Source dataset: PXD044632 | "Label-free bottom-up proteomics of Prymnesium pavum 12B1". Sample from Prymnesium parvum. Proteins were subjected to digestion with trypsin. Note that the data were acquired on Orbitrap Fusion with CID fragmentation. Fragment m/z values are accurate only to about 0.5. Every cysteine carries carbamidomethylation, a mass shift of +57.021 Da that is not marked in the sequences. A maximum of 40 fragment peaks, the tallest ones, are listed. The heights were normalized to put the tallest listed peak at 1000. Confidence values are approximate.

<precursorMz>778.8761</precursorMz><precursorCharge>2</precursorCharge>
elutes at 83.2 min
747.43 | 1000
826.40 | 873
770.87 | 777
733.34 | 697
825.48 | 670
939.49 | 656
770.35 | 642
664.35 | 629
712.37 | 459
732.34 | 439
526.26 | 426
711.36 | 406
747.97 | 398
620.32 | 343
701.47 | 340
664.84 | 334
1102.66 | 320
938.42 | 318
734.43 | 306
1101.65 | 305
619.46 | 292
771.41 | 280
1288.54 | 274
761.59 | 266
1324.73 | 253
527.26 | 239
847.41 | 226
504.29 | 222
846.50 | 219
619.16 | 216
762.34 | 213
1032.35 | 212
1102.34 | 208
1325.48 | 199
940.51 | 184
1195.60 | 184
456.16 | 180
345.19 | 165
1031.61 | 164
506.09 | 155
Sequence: GVIDAYINGQYESK [0.90]
Molecular formula: C69H105N17O24; Intensity explained: 30%; Cleavages seen: 5 of 13; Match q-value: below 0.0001; Protein match: Acetyl-CoA carboxylase (AB1Y20_014521, A0AB34IBJ9); Species: Prymnesium parvum
Annotation: y4+ = 526.26 | y6+ = 711.36 | y7+ = 825.48 | y8+ = 938.42 | y9+ = 1101.65 | b5+ = 456.16 | b6+ = 619.46 | b7+ = 732.34 | b8+ = 846.50 | b10+ = 1031.61 | y3-H2O+ = 345.19 | p-NH3++ = 770.87